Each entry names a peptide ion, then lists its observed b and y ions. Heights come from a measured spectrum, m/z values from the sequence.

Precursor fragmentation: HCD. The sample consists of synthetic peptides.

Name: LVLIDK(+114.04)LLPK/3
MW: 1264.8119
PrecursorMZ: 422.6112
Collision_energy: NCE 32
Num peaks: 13
147.113 160 y1
213.160 519 b2
244.166 999 y2
326.244 100 b3
357.250 220 y3
439.328 10 b4
470.334 130 y4
470.795 60 y7++
712.472 110 y5
796.493 30 b6
827.499 509 y6
909.577 20 b7
940.583 230 y7

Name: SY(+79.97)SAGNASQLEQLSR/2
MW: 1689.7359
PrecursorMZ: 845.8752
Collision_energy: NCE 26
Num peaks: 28
175.119 140 y1
262.151 420 y2
331.069 549 b2
375.235 280 y3
418.101 430 b3
489.138 260 b4
503.294 430 y4
546.160 70 b5
601.810 20 y11++
632.336 509 y5
637.328 20 y12++
660.203 140 b6
680.844 190 y13++
731.240 320 b7
745.420 460 y6
818.272 60 b8
873.479 350 y7
946.330 70 b9
960.511 999 y8
1031.548 559 y9
1059.414 110 b10
1145.591 260 y10
1188.457 80 b11
1202.612 689 y11
1273.650 290 y12
1316.516 50 b12
1360.682 330 y13
1429.599 60 b13

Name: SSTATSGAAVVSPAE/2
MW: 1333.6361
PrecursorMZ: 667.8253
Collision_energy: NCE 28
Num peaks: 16
148.060 170 y1
219.098 120 y2
316.150 999 y3
347.156 40 b4
403.182 589 y4
448.204 30 b5
502.251 70 y5
601.319 90 y6
663.294 50 b8
672.356 50 y7
734.332 100 b9
833.400 120 b10
887.447 30 y10
932.468 60 b11
988.495 30 y11
1019.500 60 b12